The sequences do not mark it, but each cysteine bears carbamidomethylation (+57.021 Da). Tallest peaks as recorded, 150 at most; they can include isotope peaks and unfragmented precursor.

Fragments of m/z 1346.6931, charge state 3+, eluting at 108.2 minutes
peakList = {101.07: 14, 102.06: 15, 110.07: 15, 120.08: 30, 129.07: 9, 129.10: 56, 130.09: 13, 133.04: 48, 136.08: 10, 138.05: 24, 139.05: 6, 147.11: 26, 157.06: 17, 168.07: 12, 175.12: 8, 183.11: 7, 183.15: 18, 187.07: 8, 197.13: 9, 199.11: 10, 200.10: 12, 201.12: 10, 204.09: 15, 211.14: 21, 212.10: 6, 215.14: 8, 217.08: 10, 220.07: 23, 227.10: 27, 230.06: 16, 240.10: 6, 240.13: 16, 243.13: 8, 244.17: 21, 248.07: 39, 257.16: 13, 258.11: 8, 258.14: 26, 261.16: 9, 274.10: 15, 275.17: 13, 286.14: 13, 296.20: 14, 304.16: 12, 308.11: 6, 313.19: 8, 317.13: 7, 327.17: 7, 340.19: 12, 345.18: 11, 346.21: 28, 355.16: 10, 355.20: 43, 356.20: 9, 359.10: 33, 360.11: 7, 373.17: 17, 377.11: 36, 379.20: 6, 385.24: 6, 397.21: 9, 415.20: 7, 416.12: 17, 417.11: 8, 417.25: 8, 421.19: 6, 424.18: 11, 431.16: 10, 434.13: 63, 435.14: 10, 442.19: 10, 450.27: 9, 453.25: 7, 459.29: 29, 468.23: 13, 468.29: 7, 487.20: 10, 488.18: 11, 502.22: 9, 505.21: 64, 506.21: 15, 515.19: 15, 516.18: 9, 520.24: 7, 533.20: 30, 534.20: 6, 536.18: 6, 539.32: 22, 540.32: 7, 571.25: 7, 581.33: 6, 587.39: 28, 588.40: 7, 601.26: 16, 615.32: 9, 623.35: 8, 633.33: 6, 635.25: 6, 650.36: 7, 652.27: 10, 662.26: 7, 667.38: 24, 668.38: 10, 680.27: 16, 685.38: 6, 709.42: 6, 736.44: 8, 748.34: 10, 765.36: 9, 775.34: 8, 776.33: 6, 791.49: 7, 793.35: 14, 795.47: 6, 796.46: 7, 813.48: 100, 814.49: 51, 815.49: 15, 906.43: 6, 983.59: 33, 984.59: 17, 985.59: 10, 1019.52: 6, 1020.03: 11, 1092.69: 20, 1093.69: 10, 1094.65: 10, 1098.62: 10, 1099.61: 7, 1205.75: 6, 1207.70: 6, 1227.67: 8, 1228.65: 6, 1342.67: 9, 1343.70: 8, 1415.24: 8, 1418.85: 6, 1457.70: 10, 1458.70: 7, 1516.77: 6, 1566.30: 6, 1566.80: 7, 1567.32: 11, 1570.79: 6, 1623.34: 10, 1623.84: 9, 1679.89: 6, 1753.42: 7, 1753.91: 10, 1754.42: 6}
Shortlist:
1. CSEGVFLLTTTPRPVIVEPLEQ[Deamidated]LDDEDGLPEKLAQK | 95%
PTMs: deamidation on Q22 | Precursor error: +0.5 ppm | Matched intensity: 68% | From protein: Splicing factor, proline- and glutamine-rich (SFPQ, P23246) | Species: Homo sapiens | Observed mass: 4037.057 Da
Ion assignments: Q immonium (101.07) | E immonium (102.06) | F immonium (120.08) | y1-H2O (129.10) | y1-NH3 (130.09) | a1 (133.04) | y1 (147.11) | internal-PL-CO (183.15) | internal-EG (187.07) | internal-PV (197.13) | internal-TP (199.11) | internal-AQ (200.10) | internal-PL (211.14) | internal-LT (215.14) | internal-SE (217.08) | a2 (220.07) | internal-EP (227.10) | b2-H2O (230.06) | internal-LE (243.13) | b2 (248.07) | y2-H2O (257.16) | y2-NH3 (258.14) | internal-FL (261.16) | internal-SEG (274.10) | y2 (275.17) | internal-EGV (286.14) | internal-GVF (304.16) | internal-LAQ (313.19) | internal-EPL (340.19) | y3 (346.21) | internal-PEK (355.20) | internal-PEK 13C (356.20) | b3-H2O (359.10) | internal-DDE (360.11) | internal-SEGV (373.17) | b3 (377.11) | internal-GLPE (397.21) | b4-H2O (416.12) | internal-GVFL (417.25) | b4 (434.13) | b4 13C (435.14) | y4 (459.29) | internal-EQ[Deamidated]LD (487.20) | a5 (505.21) | a5 13C (506.21) | b5-H2O (515.19) | b5 (533.20) | b5 13C (534.20) | internal-PEKLA (539.32) | internal-PEKLA 13C (540.32) | y5 (587.39) | y5 13C (588.40) | a6 (652.27) | b6-H2O (662.26) | internal-PEKLAQ (667.38) | internal-PEKLAQ 13C (668.38) | b6 (680.27) | a7 (765.36) | b7-H2O (775.34) | b7 (793.35) | y7-H2O (795.47) | y7-NH3 (796.46) | y7 (813.48) | y7 13C (814.49) | y7 13C2 (815.49) | b8 (906.43) | y9 (983.59) | y9 13C (984.59) | y9 13C2 (985.59) | y10 (1098.62) | y11 (1227.67) | y13 (1457.70) | y13 13C (1458.70) | y14 (1570.79) | y30²⁺ (1679.89)

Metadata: The analysed material came from Homo sapiens. Proteins were digested with trypsin. For these spectra the fragmentation method was HCD.